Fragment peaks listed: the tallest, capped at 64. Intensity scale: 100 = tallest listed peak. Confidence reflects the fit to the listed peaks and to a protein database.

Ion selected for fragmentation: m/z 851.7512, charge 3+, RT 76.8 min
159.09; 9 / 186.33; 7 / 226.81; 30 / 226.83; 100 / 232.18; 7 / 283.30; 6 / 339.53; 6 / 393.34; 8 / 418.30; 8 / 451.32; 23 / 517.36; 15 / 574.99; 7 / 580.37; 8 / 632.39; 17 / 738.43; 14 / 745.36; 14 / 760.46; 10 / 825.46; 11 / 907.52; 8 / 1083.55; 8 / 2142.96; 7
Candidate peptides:
  (tmtpro)-LVDQFDM(ox)DWGSNSGTEK(tmtpro) (confidence 99%)
Elemental formula: C98[13C]14H171N23[15N]4O38S | Calculated monoisotopic mass: 2552.2350 Da | Mass error: -1.3 ppm | Source protein: diguanylate cyclase (Bd1434, Q6MN29) | Position in protein: 47-63 | Neutral mass: 2552.232 Da | Order not fixed by the main ion series: D6-W9, G10-N12, G14-T15
Fragment assignments:
y(1)	451.32
b(3)	632.39
b(2)	517.36
y(4)	738.43
y(5)	825.46
b(4)	760.46
immonium W	159.09
b(5)	907.52
y(2)	580.37
y(8)	1083.55
b(1)	418.30

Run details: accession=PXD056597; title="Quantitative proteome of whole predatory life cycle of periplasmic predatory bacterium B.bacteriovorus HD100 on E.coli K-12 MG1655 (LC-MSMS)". Biological source: Bdellovibrio bacteriovorus HD100. Experimental condition: strain: HD100 and K-12 MG1655; material: cell pellet; genotype: wild type; medium: Ca/HEPES buffer. The digestion used trypsin. What were the spectra measured on? Orbitrap Fusion Lumos.